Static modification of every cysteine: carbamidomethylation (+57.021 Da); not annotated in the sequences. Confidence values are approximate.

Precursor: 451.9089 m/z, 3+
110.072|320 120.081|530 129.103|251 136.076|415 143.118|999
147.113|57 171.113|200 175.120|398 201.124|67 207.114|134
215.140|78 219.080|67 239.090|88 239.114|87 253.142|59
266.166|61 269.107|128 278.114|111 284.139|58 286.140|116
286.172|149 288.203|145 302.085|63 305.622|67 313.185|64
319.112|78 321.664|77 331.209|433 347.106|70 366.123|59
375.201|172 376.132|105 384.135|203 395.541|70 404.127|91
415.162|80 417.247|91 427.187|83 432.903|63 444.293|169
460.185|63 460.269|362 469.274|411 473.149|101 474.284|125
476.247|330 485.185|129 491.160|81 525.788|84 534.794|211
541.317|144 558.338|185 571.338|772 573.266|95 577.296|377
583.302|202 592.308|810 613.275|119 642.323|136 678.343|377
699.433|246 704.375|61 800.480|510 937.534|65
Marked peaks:
y1: 175.120
y2: 288.203
y3: 474.284
y4: 571.338
y4^2: 286.172
y5: 699.433
y6: 800.480
y7: 937.534
y7^2: 469.274
y8^2: 534.794
y9^2: 592.308
y10^3: 432.903
b2: 171.113
b3: 286.140
y7-H2O^2: 460.269
y8-H2O^2: 525.788
y9-H2O^2: 583.302
a2: 143.118
int HT: 239.114
int MH: 269.107
int PW: 284.139
int DMH: 384.135
int DMHT: 485.185
H immonium: 110.072
First choice: GLDMHTKPWIR (99%)
Error: +1.9 ppm; Bonds covered: 10 of 10; Protein match: S-methylmethionine--homocysteine S-methyltransferase BHMT2 (BHMT2, Q9H2M3); Taxon: Homo sapiens

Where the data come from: Taxonomy: Homo sapiens. Spectra were acquired by HCD fragmentation.